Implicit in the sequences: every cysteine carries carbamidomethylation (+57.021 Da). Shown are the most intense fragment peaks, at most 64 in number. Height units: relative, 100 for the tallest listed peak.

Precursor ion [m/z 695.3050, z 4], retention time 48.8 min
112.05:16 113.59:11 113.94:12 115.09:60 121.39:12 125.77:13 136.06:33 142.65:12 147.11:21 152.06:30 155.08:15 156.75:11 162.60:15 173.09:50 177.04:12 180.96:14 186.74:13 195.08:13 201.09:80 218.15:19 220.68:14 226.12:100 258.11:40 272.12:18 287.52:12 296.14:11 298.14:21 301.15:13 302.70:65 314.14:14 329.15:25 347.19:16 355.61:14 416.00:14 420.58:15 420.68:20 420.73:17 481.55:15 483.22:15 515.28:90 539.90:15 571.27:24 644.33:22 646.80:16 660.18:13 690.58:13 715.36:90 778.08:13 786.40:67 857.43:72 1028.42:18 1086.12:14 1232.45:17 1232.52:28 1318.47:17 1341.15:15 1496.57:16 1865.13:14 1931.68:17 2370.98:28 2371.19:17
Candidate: AEGAATEEEGT(ph)PKESEPQAAAEPAEAK, probability 45% or AEGAATEEEGTPKES(ph)EPQAAAEPAEAK, probability 25% or AEGAAT(ph)EEEGTPKESEPQAAAEPAEAK, probability 20%
Protein match: Brain acid soluble protein 1 (BASP1, P80723)
Location: 26-52
Annotation for the leading candidate:
  147.11 y1
  173.09 a2
  201.09 b2
  218.15 y2
  226.12 int PQ
  258.11 b3
  272.12 int AAE
  298.14 int AEP
  301.15 a4
  314.14 int SEP
  329.15 b4
  347.19 y3
  483.22 b6-H2O
  515.28 y5
  571.27 int PKESE
  644.33 y6
  715.36 y7
  786.40 y8
  857.43 y9
  1028.42 b11-H3PO4

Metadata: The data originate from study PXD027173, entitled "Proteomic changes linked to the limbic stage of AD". The origin of the sample is Homo sapiens. Sample conditions: material: brain tissue, CA1 field of hippocampus; clinical group: Alzheimer's disease (Braak stage III-IV); extract: Fe(III)-IMAC phosphopeptide enrichment. Digestion protease: trypsin. Spectra from Q Exactive HF, fragmentation method HCD.